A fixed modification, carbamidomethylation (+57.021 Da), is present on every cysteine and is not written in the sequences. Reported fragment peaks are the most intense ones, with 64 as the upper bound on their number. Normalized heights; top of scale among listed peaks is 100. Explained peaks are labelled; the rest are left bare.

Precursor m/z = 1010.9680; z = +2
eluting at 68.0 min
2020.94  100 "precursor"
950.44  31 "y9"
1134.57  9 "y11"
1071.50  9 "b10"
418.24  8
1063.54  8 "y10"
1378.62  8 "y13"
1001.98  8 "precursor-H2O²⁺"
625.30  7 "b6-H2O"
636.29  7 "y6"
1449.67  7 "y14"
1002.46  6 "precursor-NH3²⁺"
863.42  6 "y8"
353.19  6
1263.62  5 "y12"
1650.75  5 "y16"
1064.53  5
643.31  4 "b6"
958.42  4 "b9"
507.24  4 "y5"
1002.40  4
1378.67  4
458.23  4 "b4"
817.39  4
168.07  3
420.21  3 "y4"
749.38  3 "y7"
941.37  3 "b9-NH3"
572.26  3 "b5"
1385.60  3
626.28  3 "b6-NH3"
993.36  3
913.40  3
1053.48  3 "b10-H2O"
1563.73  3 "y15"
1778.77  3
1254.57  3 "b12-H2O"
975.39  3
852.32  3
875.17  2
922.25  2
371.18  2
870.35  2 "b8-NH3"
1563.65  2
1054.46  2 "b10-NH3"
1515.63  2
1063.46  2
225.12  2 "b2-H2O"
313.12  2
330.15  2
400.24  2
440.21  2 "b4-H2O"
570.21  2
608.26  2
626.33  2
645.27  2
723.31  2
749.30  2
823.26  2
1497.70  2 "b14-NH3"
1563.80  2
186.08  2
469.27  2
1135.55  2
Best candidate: ELQSNADEAISNLESDASK, very high
Precursor error: -0.9 ppm | Share of listed intensity explained: 75% | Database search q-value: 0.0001 | Precursor neutral mass: 2019.921 Da | Stretches of unproven order: E1-Q3, D16-K19

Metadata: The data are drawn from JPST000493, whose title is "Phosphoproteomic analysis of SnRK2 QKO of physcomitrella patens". Conditions of this sample: organism: Physcomitrella patens. Protein digestion was performed with trypsin. MS/MS acquired on TripleTOF 5600.